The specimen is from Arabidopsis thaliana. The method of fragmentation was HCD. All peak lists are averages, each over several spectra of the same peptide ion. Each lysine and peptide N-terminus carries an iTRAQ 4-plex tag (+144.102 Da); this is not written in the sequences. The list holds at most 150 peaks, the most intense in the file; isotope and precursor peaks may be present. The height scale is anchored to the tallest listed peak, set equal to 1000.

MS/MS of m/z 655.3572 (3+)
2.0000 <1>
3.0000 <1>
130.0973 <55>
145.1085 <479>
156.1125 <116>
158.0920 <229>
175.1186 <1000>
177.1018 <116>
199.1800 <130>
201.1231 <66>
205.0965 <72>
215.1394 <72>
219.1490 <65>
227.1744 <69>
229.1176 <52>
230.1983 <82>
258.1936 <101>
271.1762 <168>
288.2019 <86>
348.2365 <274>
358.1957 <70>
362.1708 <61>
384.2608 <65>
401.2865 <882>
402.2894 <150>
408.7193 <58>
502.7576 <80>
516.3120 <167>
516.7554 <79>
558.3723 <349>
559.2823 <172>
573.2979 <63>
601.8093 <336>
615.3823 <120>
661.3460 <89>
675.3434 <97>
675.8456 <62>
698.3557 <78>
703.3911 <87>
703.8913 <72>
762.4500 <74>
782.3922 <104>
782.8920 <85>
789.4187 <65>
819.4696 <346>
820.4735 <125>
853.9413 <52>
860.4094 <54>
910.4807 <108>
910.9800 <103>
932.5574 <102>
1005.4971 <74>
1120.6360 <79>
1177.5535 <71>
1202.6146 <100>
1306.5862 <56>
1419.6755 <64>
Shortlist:
  LEGDRESTLGFVDLLR	0.99
PTMs: only the fixed ones
Intensity explained: 80%
Cleavages seen: 13 of 15
Protein: Ribulose bisphosphate carboxylase large chain (rbcL, O03042)
Protein positions: 335-350
Organism: Arabidopsis thaliana
Order not shown by the fragments: G3-D4, S7-T8
Fragment annotation: 145.1085 [intact tag]; 158.0920 [y1-NH3+]; 175.1186 [y1+]; 177.1018 [internal GF-CO]; 199.1800 [internal LL-CO]; 201.1231 [internal DL-CO]; 205.0965 [internal GF]; 215.1394 [internal TL]; 227.1744 [internal LL]; 229.1176 [internal DL]; 230.1983 [a1+]; 258.1936 [b1+]; 271.1762 [y2-NH3+]; 288.2019 [y2+]; 358.1957 [b5++]; 362.1708 [internal FVD]; 384.2608 [y3-NH3+]; 401.2865 [y3+]; 402.2894 [y3+ isotope]; 516.3120 [y4+]; 516.7554 [b8++]; 559.2823 [b4+]; 573.2979 [b9++]; 601.8093 [b10++]; 615.3823 [y5+]; 675.3434 [b11++]; 675.8456 [b11++ isotope]; 698.3557 [b5-NH3+]; 703.3911 [y12++]; 703.8913 [y12++ isotope]; 762.4500 [y6+]; 782.3922 [b13++]; 782.8920 [b13++ isotope]; 789.4187 [y14++]; 819.4696 [y7+]; 820.4735 [y7+ isotope]; 853.9413 [y15++]; 932.5574 [y8+]; 1120.6360 [y10+]; 1202.6146 [b10+]